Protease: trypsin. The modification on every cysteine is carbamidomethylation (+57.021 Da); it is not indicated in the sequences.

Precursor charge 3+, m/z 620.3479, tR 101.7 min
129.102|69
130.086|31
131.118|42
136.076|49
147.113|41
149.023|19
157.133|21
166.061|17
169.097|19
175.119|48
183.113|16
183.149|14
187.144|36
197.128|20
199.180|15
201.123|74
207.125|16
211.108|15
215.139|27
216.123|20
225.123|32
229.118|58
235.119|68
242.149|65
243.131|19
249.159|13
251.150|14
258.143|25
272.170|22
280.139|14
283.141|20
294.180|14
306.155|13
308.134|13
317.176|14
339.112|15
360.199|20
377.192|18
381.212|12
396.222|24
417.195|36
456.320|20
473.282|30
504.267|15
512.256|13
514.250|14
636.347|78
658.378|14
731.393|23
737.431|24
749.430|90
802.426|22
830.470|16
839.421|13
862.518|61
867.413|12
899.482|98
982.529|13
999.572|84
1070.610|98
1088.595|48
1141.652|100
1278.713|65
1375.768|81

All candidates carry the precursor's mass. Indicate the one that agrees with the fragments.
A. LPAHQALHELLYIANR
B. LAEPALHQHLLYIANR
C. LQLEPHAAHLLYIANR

The answer is LQLEPHAAHLLYIANR, option C. Tally of matched b and y ions: 6 for A, 7 for B and 12 for C.

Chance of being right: 0.99
Annotated peaks:
136.076 → imm(Y)
175.119 → y1
207.125 → int PH-CO
225.123 → b2-NH3
235.119 → int PH
242.149 → b2
251.150 → int HL
280.139 → int HAA
306.155 → int PHA
360.199 → y3
377.192 → int PHAA
473.282 → y4
514.250 → int PHAAH
636.347 → y5
749.430 → y6
862.518 → y7
999.572 → y8
1070.610 → y9
1141.652 → y10
1278.713 → y11
1375.768 → y12